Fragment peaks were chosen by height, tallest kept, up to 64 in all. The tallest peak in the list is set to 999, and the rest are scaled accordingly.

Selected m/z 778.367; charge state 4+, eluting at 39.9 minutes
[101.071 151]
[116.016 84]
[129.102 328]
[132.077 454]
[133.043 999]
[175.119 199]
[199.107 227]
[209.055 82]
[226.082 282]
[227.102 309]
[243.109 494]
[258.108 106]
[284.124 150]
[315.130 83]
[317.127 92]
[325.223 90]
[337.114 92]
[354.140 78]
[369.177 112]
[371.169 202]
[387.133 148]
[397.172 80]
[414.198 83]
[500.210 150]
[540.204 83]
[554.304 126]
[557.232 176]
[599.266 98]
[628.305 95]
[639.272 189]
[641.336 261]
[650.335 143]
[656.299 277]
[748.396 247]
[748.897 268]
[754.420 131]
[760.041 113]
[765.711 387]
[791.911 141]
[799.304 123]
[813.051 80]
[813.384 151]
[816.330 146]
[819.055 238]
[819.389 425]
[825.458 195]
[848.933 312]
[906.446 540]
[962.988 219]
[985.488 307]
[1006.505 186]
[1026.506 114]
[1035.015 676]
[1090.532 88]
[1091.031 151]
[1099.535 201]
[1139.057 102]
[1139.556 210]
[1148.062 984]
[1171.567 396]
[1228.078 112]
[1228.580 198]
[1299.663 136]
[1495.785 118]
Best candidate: NQQEGVC[+57.0215]PEGSIDNSPVKWC[+57.0215]ALSHLER
Match probability: 99%
Close rivals: nothing close
Modified residues: carbamidomethylation on C7 and carbamidomethylation on C20
Molecular formula: C130H204N40O45S2
Calculated mass: 3109.4346 Da
Explained intensity: 89%
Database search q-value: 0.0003
Protein: Serotransferrin (Tf, Q921I1)
Position in protein: 344-370
Protein's organism: Mus musculus
Neutral mass: 3109.439 Da
Peak annotations: imm Q at 101.07; imm C(cam) at 133.04; y1 at 175.12; internal-PE-28 at 199.11; b2-17 at 226.08; internal-PE at 227.10; b2 at 243.11; internal-QE at 258.11; internal-PEG at 284.12; internal-QEG at 315.13; internal-GVC[+57.0215] at 317.13; internal-PVK at 325.22; b3-17 at 354.14; b3 at 371.17; internal-C[+57.0215]PE at 387.13; internal-QEGV at 414.20; b4 at 500.21; b5-17 at 540.20; y4 at 554.30; b5 at 557.23; internal-PEGSID at 599.27; a6 at 628.31; b6-17 at 639.27; y5 at 641.34; y10^2 at 650.34; b6 at 656.30; y12^2 at 748.40; y12^2 13C at 748.90; y6 at 754.42; y20^3 at 765.71; y13^2 at 791.91; b7-17 at 799.30; b7 at 816.33; y21^3 at 819.06; y21^3 13C at 819.39; y7 at 825.46; y14^2 at 848.93; y15^2 at 906.45; y16^2 at 962.99; y8 at 985.49; y17^2 at 1006.51; y18-17^2 at 1026.51; y18^2 at 1035.02; y19-18^2 at 1090.53; y19-17^2 at 1091.03; y19^2 at 1099.54; y20-18^2 at 1139.06; y20-17^2 at 1139.56; y20^2 at 1148.06; y9 at 1171.57; y21^2 at 1228.08; y21^2 13C at 1228.58; y10 at 1299.66; y12 at 1495.79

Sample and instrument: The sample was taken from Mus musculus. Sample details: material: blood plasma. Digestion: trypsin. Peptides were fragmented with HCD.